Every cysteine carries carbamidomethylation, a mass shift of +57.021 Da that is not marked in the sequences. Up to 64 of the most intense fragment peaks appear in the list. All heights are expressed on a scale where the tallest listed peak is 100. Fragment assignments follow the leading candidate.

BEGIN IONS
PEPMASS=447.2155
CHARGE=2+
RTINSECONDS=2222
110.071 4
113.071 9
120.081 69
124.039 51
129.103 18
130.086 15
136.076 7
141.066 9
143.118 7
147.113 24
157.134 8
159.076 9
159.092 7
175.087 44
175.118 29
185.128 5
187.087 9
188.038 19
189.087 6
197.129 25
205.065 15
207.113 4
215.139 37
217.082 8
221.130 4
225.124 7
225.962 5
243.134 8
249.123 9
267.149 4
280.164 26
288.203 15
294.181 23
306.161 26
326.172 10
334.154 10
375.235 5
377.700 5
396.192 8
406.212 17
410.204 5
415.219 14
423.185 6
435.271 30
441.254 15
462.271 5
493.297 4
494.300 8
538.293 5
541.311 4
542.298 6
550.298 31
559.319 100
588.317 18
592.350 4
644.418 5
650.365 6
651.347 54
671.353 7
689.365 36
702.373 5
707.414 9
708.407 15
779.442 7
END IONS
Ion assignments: 147.11 y1 | 294.18 y2 | 441.25 y3 | 588.32 y4 | 689.37 y5 | 205.07 b2 | 129.10 y1-H2O | 130.09 y1-NH3 | 671.35 y5-H2O | 141.07 b2-CH4SO | 415.22 prec-CH4SO(2+) | 396.19 internal-TFF | 120.08 imm(F)
Sequence: GM(+15.99)TFFFK 99%
PTMs: oxidation on M2
Calculated mass: 892.4153 Da
Precursor error: +1.3 ppm
Intensity explained: 27%
Cleavages seen: 5 of 6
Neutral mass: 892.416 Da

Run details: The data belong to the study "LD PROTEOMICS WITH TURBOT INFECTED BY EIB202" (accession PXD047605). Organism(s): Scophthalmus maximus. Conditions of this sample: material: liver lipid droplets; time: 48 hours post-injection; treatment: PBS injection (control). The digest was prepared with trypsin. Mass spectrometer Q Exactive HF, fragmentation HCD.